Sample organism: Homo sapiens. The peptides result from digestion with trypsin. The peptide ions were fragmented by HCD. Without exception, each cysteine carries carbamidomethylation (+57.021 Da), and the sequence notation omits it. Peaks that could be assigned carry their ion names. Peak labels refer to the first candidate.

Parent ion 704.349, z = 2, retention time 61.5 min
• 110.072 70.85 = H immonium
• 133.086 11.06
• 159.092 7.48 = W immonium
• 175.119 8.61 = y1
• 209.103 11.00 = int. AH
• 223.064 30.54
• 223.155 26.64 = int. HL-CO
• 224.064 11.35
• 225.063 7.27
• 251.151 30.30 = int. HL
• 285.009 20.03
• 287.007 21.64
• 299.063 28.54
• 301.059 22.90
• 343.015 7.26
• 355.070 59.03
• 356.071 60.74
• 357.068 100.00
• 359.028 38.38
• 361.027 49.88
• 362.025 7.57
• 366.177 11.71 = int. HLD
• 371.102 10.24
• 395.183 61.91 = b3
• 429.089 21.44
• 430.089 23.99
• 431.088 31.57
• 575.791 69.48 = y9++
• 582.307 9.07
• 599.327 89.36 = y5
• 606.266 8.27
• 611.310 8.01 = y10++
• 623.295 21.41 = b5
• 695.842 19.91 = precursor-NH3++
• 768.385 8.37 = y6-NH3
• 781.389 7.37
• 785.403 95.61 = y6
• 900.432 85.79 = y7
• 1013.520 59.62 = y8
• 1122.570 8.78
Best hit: WAHLDWPAQQR [0.99]
Protein's organism: Homo sapiens | Measured neutral mass: 1406.683 Da